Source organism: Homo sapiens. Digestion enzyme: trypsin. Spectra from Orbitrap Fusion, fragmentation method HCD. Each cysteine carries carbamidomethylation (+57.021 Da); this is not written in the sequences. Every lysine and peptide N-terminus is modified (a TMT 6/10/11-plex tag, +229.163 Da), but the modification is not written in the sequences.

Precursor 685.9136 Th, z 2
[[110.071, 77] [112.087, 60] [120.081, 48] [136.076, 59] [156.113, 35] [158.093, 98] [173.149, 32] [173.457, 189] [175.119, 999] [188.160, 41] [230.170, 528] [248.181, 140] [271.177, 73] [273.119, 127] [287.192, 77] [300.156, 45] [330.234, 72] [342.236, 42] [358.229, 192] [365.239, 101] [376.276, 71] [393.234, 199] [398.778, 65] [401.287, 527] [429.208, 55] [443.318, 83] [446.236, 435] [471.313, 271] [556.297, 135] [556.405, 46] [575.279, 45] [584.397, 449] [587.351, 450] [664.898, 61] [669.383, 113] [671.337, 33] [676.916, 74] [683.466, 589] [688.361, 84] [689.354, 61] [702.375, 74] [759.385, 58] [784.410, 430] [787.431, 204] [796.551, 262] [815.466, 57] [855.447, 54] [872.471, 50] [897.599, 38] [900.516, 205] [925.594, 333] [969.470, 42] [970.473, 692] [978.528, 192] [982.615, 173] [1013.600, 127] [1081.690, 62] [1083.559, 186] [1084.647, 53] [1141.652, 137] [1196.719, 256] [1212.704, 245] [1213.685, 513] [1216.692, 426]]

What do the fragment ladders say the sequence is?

The precursor's neutral mass is 1369.813 Da, given m/z 685.9136 and charge 2+.

y ions, from the C-terminus, starting at water plus a proton (19.018):
y1 175.119: +156.101 = R
y 446.236: +271.117 = a gap, perhaps D + R
y 575.279: +129.043 = E
y 688.361: +113.082 = L/I
y 787.431: +99.070 = V
y 900.516: +113.085 = L/I
y 1013.600: +113.084 = L/I
y 1084.647: +71.047 = A
MH+ exceeds the last y ion by 286.17, corresponding to G with the terminal +229.16

Start at 1.007 (a proton) and follow the b series from the N-terminus:
b1 287.192: +286.185 = G with the terminal +229.16
b2 358.229: +71.037 = A
b3 471.313: +113.084 = L/I
b4 584.397: +113.084 = L/I
b5 683.466: +99.069 = V
b6 796.551: +113.085 = L/I
b7 925.594: +129.043 = E
b8 982.615: +57.021 = G
b9 1081.690: +99.075 = V
b10 1196.719: +115.029 = D
From the last b ion up to MH+ less water: 156.09 = R

The peptide that matches is GALIVLEGVDR, with a calculated mass of 1369.813 Da. The steps do not tell L from I, so the letters chosen there are not shown by the ladders.

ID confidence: 99%
Peak assignments:
y1	175.12
y4	446.24
y5	575.28
y6	688.36
y7	787.43
y8	900.52
y9	1013.60
y10	1084.65
b1	287.19
b2	358.23
b3	471.31
b4	584.40
b5	683.47
b6	796.55
b7	925.59
b8	982.62
b9	1081.69
b10	1196.72
y1-NH3	158.09
y2-NH3	273.12
y4-NH3	429.21
y6-NH3	671.34
a2	330.23
a3	443.32
a4	556.41
a7	897.60
int. LEG	300.16
Imm-R-NH3	112.09
whole tag	230.17
Looks chimeric with: YYIDADLLR, charge 2, m/z 685.88; its peaks: y3 401.29, b2 556.30, y5 587.35, b3 669.38, y6 702.38, b4 784.41, y7 815.47, b5 855.45, b6 970.47, y8 978.53, b7 1083.56